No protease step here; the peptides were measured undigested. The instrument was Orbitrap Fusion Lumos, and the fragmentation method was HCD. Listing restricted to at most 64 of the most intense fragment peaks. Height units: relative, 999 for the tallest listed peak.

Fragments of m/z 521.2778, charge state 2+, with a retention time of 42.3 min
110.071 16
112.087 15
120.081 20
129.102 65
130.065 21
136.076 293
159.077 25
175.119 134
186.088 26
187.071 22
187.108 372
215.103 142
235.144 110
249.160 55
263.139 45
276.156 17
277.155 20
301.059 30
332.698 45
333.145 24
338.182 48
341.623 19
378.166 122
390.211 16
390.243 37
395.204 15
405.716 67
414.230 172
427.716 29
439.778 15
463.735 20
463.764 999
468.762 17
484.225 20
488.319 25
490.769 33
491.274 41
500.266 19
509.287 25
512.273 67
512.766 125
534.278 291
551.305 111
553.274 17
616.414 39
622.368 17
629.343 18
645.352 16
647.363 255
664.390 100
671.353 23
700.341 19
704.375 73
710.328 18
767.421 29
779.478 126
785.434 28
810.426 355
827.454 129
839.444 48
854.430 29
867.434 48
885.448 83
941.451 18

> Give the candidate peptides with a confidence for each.
DVYLGRYR - 0.99

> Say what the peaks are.
y7(2+) 463.76; a2 187.11; y6-NH3 810.43; immonium Y 136.08; y4-NH3 534.28; y5-NH3 647.36; y6(2+) 414.23; b2 215.10; y1 175.12; y6 827.45; precursor-NH3(2+) 512.77; b3 378.17; y4 551.31; int VY-CO 235.14; y5 664.39; b6 704.38; y6-NH3(2+) 405.72; precursor-H2O(2+) 512.27; int YL-CO 249.16; y2 338.18; a7 839.44; b7 867.43; int VY 263.14; y5(2+) 332.70; int YL 277.16; y4(2+) 276.16; immonium R-NH3 112.09